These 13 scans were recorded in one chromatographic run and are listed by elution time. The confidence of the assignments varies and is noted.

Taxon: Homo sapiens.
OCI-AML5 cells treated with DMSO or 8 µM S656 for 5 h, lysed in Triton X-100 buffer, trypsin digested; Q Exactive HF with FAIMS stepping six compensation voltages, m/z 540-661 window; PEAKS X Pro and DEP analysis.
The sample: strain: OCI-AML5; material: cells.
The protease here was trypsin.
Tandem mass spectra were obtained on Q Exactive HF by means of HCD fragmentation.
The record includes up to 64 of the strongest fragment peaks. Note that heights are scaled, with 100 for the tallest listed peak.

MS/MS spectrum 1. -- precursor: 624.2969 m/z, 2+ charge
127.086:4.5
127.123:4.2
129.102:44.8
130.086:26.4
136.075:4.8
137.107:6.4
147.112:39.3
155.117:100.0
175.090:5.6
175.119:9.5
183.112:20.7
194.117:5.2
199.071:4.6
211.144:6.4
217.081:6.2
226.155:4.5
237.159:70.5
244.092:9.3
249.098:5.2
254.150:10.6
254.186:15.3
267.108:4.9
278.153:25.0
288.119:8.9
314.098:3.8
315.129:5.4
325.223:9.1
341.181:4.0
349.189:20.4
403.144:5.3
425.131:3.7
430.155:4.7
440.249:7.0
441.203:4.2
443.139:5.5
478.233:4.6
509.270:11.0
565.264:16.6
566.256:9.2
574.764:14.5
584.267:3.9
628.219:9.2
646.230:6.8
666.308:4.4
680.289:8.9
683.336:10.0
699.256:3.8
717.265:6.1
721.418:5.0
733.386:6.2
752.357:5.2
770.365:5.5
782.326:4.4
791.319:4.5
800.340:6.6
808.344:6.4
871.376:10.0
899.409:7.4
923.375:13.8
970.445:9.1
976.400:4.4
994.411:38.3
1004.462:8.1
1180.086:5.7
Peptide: (+26.02)-VKADQDSEAMK
Estimated confidence: highly likely, 85%
Alternatives: nothing close
Mods: an acetaldehyde adduct on the N-terminus
Theoretical neutral mass: 1246.5864 Da
Explained peaks: y1 +K = 147.112, y2 +M = 278.153, y3 +A = 349.189, y4 +E = 478.233, y5 +S = 565.264, y6 +D = 680.289, y7 +Q = 808.344, y8 +D = 923.375, y9 +A = 994.411, b2 +(+26.02)-VK = 254.186, b3 +A = 325.223, b4 +D = 440.249, b6 +QD = 683.336, b7 +S = 770.365, b8 +E = 899.409, b9 +A = 970.445, y1-H2O = 129.102, y1-NH3 = 130.086, y7-NH3 = 791.319, y9-H2O = 976.400, b2-NH3 = 237.159, b6-NH3 = 666.308, b7-H2O = 752.357, b8-H2O++ = 441.203, SE-H2O internal = 199.071, SE internal = 217.081, DQ internal = 244.092, SEA internal = 288.119, ADQ internal = 315.129, DSEA internal = 403.144, ADQD internal = 430.155

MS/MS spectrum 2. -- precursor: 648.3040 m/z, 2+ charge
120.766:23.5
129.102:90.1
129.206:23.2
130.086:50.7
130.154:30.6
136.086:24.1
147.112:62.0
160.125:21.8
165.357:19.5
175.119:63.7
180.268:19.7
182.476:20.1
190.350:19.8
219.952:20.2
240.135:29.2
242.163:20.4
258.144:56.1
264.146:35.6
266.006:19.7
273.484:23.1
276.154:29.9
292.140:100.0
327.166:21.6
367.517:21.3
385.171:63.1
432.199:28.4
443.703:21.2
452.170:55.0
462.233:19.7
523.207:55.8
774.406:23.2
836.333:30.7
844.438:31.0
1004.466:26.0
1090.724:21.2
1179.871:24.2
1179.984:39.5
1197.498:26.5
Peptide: (+26.02)-AGHC(+57.02)APSEAIEK
Estimated confidence: highly likely, 85%
Alternatives: nothing close
Mods: an acetaldehyde adduct on the N-terminus and carbamidomethylation on C4
Theoretical neutral mass: 1294.5976 Da
Explained peaks: y1 +K = 147.112, y2 +E = 276.154, y8 = 844.438, y9 +C(+57.02) = 1004.466, b3 +(+26.02)-AGH = 292.140, b4 +C(+57.02) = 452.170, b5 +A = 523.207, b8 +PSE = 836.333, y1-H2O = 129.102, y1-NH3 = 130.086, y2-H2O = 258.144, a3 = 264.146, APSE internal = 385.171

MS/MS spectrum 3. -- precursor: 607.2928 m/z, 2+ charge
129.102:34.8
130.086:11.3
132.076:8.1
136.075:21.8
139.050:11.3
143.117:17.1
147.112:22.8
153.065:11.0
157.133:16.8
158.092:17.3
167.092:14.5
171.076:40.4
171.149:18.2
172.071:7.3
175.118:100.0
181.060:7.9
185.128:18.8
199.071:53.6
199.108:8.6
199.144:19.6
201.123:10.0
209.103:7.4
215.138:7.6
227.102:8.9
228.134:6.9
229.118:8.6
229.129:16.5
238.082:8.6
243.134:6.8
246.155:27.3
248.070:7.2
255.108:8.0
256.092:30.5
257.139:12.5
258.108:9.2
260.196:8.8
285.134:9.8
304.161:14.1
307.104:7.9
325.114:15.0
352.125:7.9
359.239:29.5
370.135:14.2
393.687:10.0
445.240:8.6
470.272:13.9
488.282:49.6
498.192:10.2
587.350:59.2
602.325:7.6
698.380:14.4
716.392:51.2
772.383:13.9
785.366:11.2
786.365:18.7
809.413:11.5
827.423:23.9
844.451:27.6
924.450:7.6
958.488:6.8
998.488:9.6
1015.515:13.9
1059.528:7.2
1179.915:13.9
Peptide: (+26.02)-DGGNQEVEIAR
Estimated confidence: highly likely, 90%
Alternatives: nothing close
Mods: an acetaldehyde adduct on the N-terminus
Theoretical neutral mass: 1212.5735 Da
Explained peaks: y1 +R = 175.118, y2 +A = 246.155, y3 +I = 359.239, y4 +E = 488.282, y5 +V = 587.350, y6 +E = 716.392, y7 +Q = 844.451, y8 +N = 958.488, y9 +G = 1015.515, b2 +(+26.02)-DG = 199.071, b3 +G = 256.092, b4 +N = 370.135, b5 +Q = 498.192, y1-NH3 = 158.092, y2-NH3 = 229.129, y4-H2O = 470.272, y6-H2O = 698.380, y7-NH3 = 827.423, y9-NH3 = 998.488, b2-H2O = 181.060, b3-H2O = 238.082, b4-H2O = 352.125, a2 = 171.076, IA-CO internal = 157.133, GN internal = 172.071, IA internal = 185.128, EV-CO internal = 201.123, EI-CO internal = 215.138, EV internal = 229.118, EI internal = 243.134, QE internal = 258.108

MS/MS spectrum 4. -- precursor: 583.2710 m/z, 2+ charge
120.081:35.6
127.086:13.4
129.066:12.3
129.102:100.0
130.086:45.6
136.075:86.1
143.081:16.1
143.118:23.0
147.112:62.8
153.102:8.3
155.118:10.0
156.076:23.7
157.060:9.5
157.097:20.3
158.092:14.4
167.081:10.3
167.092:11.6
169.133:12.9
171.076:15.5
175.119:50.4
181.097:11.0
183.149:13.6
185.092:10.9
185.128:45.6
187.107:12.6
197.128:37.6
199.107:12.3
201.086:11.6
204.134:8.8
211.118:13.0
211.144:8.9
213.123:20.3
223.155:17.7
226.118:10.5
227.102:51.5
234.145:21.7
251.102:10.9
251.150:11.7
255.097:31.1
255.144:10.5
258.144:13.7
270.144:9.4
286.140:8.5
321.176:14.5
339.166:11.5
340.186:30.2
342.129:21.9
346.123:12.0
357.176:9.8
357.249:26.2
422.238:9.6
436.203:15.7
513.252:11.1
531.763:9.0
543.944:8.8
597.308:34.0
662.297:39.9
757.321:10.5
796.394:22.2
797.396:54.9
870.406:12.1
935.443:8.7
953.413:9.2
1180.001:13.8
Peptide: (+26.02)-VSGSFPEDSSK
Estimated confidence: highly likely, 90%
Alternatives: nothing close
Mods: an acetaldehyde adduct on the N-terminus
Theoretical neutral mass: 1164.5299 Da
Explained peaks: y1 +K = 147.112, y2 +S = 234.145, y3 +S = 321.176, y4 +D = 436.203, y6 +PE = 662.297, y9 +GSF = 953.413, b2 +(+26.02)-VS = 213.123, b3 +G = 270.144, b4 +S = 357.176, y1-H2O = 129.102, y1-NH3 = 130.086, b4-H2O = 339.166, a2 = 185.128, PED internal = 342.129, imm F = 120.081

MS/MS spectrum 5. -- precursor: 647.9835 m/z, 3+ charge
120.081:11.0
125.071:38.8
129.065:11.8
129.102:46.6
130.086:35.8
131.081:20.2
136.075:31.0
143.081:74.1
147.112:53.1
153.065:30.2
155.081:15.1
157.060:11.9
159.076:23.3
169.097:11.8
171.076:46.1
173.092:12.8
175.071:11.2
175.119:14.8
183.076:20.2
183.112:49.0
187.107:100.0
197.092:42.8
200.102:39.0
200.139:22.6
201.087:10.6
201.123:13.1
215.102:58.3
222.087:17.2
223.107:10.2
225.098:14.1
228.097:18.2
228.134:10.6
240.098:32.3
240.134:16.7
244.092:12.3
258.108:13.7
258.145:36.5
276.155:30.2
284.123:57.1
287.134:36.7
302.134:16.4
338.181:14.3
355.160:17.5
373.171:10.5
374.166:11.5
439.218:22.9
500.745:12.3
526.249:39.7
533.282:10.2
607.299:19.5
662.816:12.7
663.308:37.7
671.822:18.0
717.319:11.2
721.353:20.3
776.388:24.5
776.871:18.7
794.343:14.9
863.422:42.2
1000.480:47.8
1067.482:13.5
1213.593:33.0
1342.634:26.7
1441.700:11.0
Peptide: (+26.02)-TSSAQVEGGVHSLHSYEK
Estimated confidence: highly likely, 90%
Alternatives: nothing close
Mods: an acetaldehyde adduct on the N-terminus
Theoretical neutral mass: 1940.9228 Da
Explained peaks: y1 +K = 147.112, y2 +E = 276.155, y3 +Y = 439.218, y4 +S = 526.249, y5 +H = 663.308, y6 +L = 776.388, y7 +S = 863.422, y8 +H = 1000.480, y8++ = 500.745, y11 +GGV = 1213.593, y11++ = 607.299, y12 +E = 1342.634, y12++ = 671.822, y13 +V = 1441.700, y13++ = 721.353, b2 +(+26.02)-TS = 215.102, b3 +S = 302.134, b4 +A = 373.171, y1-H2O = 129.102, y1-NH3 = 130.086, y2-H2O = 258.145, y12-H2O++ = 662.816, y14-NH3++ = 776.871, b2-H2O = 197.092, b3-H2O = 284.123, b4-H2O = 355.160, a2 = 187.107, SA-CO internal = 131.081, SS-H2O internal = 157.060, SA internal = 159.076, SS internal = 175.071, SL-H2O internal = 183.112, AQ internal = 200.102, QV-CO internal = 200.139, SL internal = 201.123, HS internal = 225.098, QV internal = 228.134, EGG internal = 244.092, SAQ internal = 287.134, HSL internal = 338.181, SSAQ internal = 374.166, imm Y = 136.075

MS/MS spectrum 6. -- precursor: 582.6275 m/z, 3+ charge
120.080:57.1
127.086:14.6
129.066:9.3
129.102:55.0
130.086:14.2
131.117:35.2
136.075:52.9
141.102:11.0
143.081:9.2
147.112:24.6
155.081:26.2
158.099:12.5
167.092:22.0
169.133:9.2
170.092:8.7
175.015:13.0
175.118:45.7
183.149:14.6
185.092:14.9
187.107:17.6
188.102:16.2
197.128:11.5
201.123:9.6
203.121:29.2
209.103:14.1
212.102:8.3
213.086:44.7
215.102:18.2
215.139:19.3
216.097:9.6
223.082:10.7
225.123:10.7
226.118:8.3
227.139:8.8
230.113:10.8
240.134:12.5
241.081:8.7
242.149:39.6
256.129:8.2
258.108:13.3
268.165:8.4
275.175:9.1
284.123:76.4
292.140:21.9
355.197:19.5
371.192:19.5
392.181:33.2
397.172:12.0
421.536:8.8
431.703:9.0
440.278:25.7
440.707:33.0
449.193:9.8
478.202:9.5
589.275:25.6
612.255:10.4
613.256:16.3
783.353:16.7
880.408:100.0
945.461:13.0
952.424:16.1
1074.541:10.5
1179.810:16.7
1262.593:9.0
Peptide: LQELPDAVPH(+57.02)GEMPR
Estimated confidence: more likely than not, 70%
Alternatives: nothing close
Explained peaks: y1 +R = 175.118, y5 = 589.275, y6 +H(+57.02) = 783.353, y6++ = 392.181, y7 +P = 880.408, y7++ = 440.707, y11 = 1262.593, b2 +LQ = 242.149, b3 +E = 371.192, y7-H2O++ = 431.703, b2-NH3 = 225.123, AVP internal = 268.165, PDA internal = 284.123, PH(+57.02)GE internal = 478.202

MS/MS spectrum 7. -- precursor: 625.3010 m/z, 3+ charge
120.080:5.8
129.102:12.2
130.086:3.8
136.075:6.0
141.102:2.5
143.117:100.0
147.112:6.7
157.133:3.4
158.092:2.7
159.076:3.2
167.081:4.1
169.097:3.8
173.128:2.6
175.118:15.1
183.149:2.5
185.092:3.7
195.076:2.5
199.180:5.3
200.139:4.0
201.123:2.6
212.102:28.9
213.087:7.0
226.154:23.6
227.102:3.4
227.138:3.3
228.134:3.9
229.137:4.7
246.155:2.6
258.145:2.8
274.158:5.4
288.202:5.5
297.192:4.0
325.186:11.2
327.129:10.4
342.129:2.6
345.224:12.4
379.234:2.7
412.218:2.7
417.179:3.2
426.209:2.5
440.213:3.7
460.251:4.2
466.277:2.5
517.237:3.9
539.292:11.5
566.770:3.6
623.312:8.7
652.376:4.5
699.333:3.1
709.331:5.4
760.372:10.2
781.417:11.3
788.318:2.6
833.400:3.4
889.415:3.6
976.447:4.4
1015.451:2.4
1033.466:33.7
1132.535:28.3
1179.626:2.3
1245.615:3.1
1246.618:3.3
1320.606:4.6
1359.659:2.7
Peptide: (+26.02)-RGDALIEMESEQDVQK
Estimated confidence: less likely, 35%
Alternatives: nothing close
Explained peaks: y1 +K = 147.112, y7 = 833.400, y13++ = 760.372, b4 = 426.209, b5 +L = 539.292, b6 +I = 652.376, b7 +E = 781.417, y1-H2O = 129.102, y1-NH3 = 130.086, y2-NH3 = 258.145

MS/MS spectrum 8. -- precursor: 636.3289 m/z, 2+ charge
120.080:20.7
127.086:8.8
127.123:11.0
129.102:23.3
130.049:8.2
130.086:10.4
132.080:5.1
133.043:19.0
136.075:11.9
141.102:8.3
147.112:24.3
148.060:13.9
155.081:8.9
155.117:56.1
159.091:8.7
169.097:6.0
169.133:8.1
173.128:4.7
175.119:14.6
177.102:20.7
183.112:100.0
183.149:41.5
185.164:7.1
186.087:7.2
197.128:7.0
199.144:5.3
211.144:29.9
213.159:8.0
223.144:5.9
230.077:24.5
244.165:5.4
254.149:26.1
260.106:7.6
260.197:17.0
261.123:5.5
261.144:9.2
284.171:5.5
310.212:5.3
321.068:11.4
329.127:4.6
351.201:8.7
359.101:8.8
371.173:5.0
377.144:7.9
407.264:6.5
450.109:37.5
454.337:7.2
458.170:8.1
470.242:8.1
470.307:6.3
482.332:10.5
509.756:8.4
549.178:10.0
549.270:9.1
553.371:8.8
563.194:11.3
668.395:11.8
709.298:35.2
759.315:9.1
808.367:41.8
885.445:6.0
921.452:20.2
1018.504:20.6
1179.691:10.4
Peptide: (+26.02)-VGAPLVC(+57.02)C(+57.02)EIK
Estimated confidence: highly likely, 85%
Alternatives: nothing close
Mods: an acetaldehyde adduct on the N-terminus, carbamidomethylation on C7 and carbamidomethylation on C8
Theoretical neutral mass: 1270.6414 Da
Explained peaks: y1 +K = 147.112, y2 +I = 260.197, y4 +C(+57.02)E = 549.270, y5 +C(+57.02) = 709.298, y6 +V = 808.367, y7 +L = 921.452, y8 +P = 1018.504, y8++ = 509.756, b2 +(+26.02)-VG = 183.112, b3 +A = 254.149, b4 +P = 351.201, y1-H2O = 129.102, y1-NH3 = 130.086, a2 = 155.117, AP-CO internal = 141.102, AP internal = 169.097, PL-CO internal = 183.149, LV-CO internal = 185.164, PL internal = 211.144, LV internal = 213.159, VC(+57.02) internal = 260.106, PLV internal = 310.212, C(+57.02)C(+57.02) internal = 321.068, C(+57.02)C(+57.02)E internal = 450.109, PLVC(+57.02) internal = 470.242, VC(+57.02)C(+57.02)E internal = 549.178, C(+57.02)C(+57.02)EI internal = 563.194, PLVC(+57.02)C(+57.02)E internal = 759.315, imm C(cam) = 133.043

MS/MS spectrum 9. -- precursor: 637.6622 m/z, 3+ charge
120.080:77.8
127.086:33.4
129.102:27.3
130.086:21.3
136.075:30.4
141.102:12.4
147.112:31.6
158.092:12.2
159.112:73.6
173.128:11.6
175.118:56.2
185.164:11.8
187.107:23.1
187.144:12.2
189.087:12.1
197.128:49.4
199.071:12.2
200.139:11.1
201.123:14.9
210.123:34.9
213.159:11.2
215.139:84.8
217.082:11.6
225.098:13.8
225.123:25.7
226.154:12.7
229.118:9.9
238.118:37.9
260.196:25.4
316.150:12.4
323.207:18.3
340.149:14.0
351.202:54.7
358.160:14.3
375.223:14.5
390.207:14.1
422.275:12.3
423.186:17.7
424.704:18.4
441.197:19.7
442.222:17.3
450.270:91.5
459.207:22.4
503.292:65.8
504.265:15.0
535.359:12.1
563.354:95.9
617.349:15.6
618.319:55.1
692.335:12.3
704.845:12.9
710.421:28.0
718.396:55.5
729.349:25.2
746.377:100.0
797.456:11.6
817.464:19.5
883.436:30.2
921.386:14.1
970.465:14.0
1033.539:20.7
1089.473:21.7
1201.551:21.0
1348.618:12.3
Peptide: (+26.02)-PNIVLFSGSSHQDLSQR
Estimated confidence: highly likely, 90%
Alternatives: nothing close
Mods: an acetaldehyde adduct on the N-terminus
Theoretical neutral mass: 1909.9646 Da
Explained peaks: y1 +R = 175.118, y3 +SQ = 390.207, y4 +L = 503.292, y5 +D = 618.319, y6 +Q = 746.377, y7 +H = 883.436, y7++ = 442.222, y8 +S = 970.465, y11 +SGS = 1201.551, y12 +F = 1348.618, b2 +(+26.02)-PN = 238.118, b3 +I = 351.202, b4 +V = 450.270, b5 +L = 563.354, b6 +F = 710.421, b7 +S = 797.456, b13++ = 704.845, y1-NH3 = 158.092, y6-NH3 = 729.349, a2 = 210.123, a3 = 323.207, a4 = 422.275, a5 = 535.359, LS-CO internal = 173.128, IV-CO internal = 185.164, LS internal = 201.123, IV internal = 213.159, SH internal = 225.098, DL internal = 229.118, DLS internal = 316.150, imm F = 120.080

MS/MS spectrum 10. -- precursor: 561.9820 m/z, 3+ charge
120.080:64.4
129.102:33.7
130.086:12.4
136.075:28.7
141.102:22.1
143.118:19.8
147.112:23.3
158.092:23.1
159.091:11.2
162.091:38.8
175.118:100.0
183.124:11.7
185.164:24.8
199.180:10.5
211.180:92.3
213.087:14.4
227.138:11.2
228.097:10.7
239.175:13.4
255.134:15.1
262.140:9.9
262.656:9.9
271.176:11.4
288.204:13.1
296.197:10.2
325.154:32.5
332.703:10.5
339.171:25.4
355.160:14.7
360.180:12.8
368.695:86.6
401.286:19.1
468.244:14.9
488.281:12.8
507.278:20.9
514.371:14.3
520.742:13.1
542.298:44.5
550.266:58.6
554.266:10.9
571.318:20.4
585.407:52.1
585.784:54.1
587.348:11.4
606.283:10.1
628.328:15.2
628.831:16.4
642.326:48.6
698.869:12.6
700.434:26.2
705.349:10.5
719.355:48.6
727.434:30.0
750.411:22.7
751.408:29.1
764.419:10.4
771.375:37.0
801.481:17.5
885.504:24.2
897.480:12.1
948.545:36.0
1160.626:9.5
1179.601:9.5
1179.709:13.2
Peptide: (+26.02)-RGQRPDFTDAIILR
Estimated confidence: highly likely, 90%
Alternatives: nothing close
Mods: an acetaldehyde adduct on the N-terminus
Theoretical neutral mass: 1682.9216 Da
Explained peaks: y1 +R = 175.118, y2 +L = 288.204, y3 +I = 401.286, y4 +I = 514.371, y5 +A = 585.407, y6 +D = 700.434, y7 +T = 801.481, y8 +F = 948.545, y10 +PD = 1160.626, y13++ +GQR = 751.408, b1 +(+26.02)-R = 183.124, b4++ +GQR = 262.656, b6++ +PD = 368.695, b9++ +FTD = 550.266, b10++ +A = 585.784, b11++ +I = 642.326, b12++ +I = 698.869, y1-NH3 = 158.092, y2-NH3 = 271.176, b4-NH3 = 507.278, b6-NH3 = 719.355, b6-NH3++ = 360.180, PD internal = 213.087, imm F = 120.080

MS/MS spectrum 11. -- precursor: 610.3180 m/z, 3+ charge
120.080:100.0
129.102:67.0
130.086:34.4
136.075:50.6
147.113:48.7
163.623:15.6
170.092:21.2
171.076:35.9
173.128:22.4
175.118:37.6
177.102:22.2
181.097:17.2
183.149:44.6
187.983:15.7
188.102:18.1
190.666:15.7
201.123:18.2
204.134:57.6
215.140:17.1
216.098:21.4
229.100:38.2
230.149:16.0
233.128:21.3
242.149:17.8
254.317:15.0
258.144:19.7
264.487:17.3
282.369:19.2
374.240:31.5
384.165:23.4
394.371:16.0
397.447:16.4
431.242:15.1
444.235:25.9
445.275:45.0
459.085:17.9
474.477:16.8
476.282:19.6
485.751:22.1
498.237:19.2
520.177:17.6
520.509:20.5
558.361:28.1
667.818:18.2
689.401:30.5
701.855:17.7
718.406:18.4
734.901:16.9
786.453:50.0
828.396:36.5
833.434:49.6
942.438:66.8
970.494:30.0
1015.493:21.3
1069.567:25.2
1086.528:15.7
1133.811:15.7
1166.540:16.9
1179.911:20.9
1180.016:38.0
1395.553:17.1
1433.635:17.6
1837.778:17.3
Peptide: (+26.02)-NFRPGTENTPMIAGLGK
Estimated confidence: more likely than not, 75%
Alternatives: nothing close
Explained peaks: y1 +K = 147.113, y2 +G = 204.134, y4 +GL = 374.240, y5 +A = 445.275, y6 +I = 558.361, y7 +M = 689.401, y8 +P = 786.453, b3 +(+26.02)-NFR = 444.235, b7 = 828.396, b8 +N = 942.438, y1-H2O = 129.102, y1-NH3 = 130.086, IAG internal = 242.149, imm F = 120.080

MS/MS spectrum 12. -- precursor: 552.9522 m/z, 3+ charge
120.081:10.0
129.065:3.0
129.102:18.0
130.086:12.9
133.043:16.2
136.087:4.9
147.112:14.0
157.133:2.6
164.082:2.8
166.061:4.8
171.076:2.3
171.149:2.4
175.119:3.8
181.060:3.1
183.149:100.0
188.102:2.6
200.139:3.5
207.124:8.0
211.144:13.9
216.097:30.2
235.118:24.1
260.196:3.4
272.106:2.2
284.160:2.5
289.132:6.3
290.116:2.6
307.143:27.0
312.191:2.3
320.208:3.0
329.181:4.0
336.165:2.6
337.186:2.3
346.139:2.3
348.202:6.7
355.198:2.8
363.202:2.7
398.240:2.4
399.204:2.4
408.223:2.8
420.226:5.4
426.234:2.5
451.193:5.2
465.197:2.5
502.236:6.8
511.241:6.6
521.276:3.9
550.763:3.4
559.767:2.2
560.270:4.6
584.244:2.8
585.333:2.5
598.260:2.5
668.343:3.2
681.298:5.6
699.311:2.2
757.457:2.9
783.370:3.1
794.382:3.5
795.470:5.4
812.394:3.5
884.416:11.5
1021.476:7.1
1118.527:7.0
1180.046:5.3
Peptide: (+26.02)-ALTNLPHTDFTLC(+57.02)K
Estimated confidence: highly likely, 85%
Alternatives: nothing close
Mods: an acetaldehyde adduct on the N-terminus and carbamidomethylation on C13
Theoretical neutral mass: 1655.8341 Da
Explained peaks: y1 +K = 147.112, y2 +C(+57.02) = 307.143, y3 +L = 420.226, y4 +T = 521.276, y5 +F = 668.343, y6 +D = 783.370, y7 +T = 884.416, y8 +H = 1021.476, y8++ = 511.241, y9 +P = 1118.527, y9++ = 559.767, b2 +(+26.02)-AL = 211.144, b3 +T = 312.191, b4 +N = 426.234, y1-H2O = 129.102, y1-NH3 = 130.086, y2-H2O = 289.132, y2-NH3 = 290.116, y8-H2O++ = 502.236, y9-H2O++ = 550.763, b4-H2O = 408.223, a2 = 183.149, a4 = 398.240, TN-CO internal = 188.102, PH-CO internal = 207.124, TN internal = 216.097, PH internal = 235.118, LTN internal = 329.181, PHT internal = 336.165, LPH internal = 348.202, PHTD internal = 451.193, TDFT internal = 465.197, PHTDF internal = 598.260, PHTDFT internal = 699.311, imm F = 120.081, imm C(cam) = 133.043

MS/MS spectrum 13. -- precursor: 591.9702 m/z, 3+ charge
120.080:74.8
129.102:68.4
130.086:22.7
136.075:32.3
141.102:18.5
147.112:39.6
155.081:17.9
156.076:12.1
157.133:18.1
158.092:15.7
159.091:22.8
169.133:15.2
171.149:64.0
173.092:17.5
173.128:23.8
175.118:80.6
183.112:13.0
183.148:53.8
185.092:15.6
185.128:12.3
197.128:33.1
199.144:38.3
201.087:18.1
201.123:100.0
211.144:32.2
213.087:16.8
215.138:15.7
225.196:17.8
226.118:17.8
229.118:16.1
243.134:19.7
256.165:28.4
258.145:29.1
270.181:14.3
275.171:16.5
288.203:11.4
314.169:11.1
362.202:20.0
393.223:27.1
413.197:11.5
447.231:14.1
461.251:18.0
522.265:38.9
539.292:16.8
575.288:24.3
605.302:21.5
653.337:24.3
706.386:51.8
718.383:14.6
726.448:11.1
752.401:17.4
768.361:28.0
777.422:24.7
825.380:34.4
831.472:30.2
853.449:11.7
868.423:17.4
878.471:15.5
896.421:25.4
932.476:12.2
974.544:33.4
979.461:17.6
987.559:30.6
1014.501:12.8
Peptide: (+26.02)-NRLENDGATALAEAFR
Estimated confidence: more likely than not, 80%
Alternatives: nothing close
Explained peaks: y1 +R = 175.118, y3 +AF = 393.223, y4 +E = 522.265, y6 +LA = 706.386, y7 +A = 777.422, y8 +T = 878.471, b4 = 539.292, b5 +N = 653.337, b6 +D = 768.361, b7 +G = 825.380, b7++ = 413.197, b8 +A = 896.421, y1-NH3 = 158.092, y5-H2O = 575.288, y9-NH3 = 932.476, b9-H2O = 979.461, a8 = 868.423, ALA internal = 256.165, LAE internal = 314.169, imm F = 120.080